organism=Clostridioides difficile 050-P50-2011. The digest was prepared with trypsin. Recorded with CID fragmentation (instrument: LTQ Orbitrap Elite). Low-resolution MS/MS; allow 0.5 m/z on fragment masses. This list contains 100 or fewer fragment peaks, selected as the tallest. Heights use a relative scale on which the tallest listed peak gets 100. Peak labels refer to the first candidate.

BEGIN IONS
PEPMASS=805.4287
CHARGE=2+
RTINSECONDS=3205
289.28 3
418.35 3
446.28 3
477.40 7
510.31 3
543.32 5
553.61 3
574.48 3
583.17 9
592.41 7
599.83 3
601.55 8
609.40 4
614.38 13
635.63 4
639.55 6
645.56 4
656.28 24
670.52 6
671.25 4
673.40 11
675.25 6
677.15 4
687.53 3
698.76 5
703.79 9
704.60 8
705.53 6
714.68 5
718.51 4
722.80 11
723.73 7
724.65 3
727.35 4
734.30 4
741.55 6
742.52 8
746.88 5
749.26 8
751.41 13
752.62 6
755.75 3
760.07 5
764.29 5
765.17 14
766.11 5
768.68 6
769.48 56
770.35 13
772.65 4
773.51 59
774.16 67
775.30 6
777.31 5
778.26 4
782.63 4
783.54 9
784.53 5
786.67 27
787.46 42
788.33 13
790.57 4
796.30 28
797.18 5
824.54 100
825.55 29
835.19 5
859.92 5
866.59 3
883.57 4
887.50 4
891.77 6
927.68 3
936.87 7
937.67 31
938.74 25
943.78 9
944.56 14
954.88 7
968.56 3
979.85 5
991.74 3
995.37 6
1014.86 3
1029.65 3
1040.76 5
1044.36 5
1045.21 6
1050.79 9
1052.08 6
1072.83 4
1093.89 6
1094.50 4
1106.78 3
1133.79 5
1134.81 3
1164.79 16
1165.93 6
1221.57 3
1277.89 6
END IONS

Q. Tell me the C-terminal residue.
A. The residue is arginine (R).

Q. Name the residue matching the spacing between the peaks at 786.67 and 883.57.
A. Observed 96.90, residue mass 97.05, matched to proline (P).

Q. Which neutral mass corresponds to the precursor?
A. With 1.00728 as the proton mass, (m/z − 1.00728) × 2 = 1608.843 Da.

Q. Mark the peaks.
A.
477.40	y4
614.38	y5 +H
824.54	y7 +PI
937.67	y8 +L
1050.79	y9 +I
1164.79	y10 +N
583.17	y10^2
1277.89	y11 +L
703.79	y13^2 +GA
446.28	b5
673.40	b7 +NI
786.67	b8 +L
883.57	b9 +P
1133.79	b11 +IH
543.32	b6-NH3
769.48	b8-NH3
866.59	b9-NH3
418.35	a5
796.30	precursor-H2O^2
770.35	b8-NH3 13C
825.55	y7 13C
1134.81	b11 13C
1165.93	y10 13C

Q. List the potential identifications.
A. GM[+15.9949]GALNILPIHSQSR
Confidence: 99%
Also possible: none

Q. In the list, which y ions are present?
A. y4, y5, y7, y8, y9, y10, y11 and y13.